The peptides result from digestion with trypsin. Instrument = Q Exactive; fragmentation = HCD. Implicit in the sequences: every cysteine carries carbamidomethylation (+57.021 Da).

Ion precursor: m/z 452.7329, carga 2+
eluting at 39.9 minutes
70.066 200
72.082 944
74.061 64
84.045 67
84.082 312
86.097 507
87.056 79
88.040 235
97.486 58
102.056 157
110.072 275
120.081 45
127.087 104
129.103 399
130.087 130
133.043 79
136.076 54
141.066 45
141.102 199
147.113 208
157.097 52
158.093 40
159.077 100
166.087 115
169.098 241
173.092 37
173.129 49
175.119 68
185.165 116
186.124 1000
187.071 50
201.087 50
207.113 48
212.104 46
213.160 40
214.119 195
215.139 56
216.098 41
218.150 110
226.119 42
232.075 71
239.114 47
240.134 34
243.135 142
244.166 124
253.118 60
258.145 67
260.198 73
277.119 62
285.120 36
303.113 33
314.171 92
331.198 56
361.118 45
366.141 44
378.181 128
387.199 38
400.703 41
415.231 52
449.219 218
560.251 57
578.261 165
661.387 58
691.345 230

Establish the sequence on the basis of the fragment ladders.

The precursor ion at m/z 452.7329 carries charge 2+, so its neutral mass is 903.451 Da.

From the C-terminus, the y series, with water plus one proton (19.018) as its origin:
y1 147.113: +128.095 = K
y2 218.150: +71.037 = A
y3 378.181: +160.031 = C(+57.02)
y4 449.219: +71.038 = A
y5 578.261: +129.042 = E
y6 691.345: +113.084 = L/I
Beyond the last y ion, up to the whole peptide (MH+): 213.11 = possibly G + R, or N + V (order not shown)

That gives [gap 213.11]LEACAK; these steps do not settle the rest. L = Leu or Ile.

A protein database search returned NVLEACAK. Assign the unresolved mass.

NV weighs 213.111, for the gap of 213.11.
Calculated mass 903.448 Da; observed 903.451 Da.

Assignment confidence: 0.99
Identified fragments:
72.08: immonium V
84.05: immonium E-H2O
84.08: immonium K-NH3
86.10: immonium L/I
87.06: a1
102.06: immonium E
129.10: y1-H2O
130.09: y1-NH3
133.04: immonium C(cam)
147.11: y1
173.09: int EA-CO
185.17: int VL-CO
186.12: a2
201.09: int EA
213.16: int VL
214.12: b2
215.14: int LE-CO
218.15: y2
232.08: int AC
243.14: int LE
303.11: int ACA
314.17: int LEA
361.12: int EAC
378.18: y3
387.20: y7-NH3++
449.22: y4
560.25: y5-H2O
578.26: y5
691.35: y6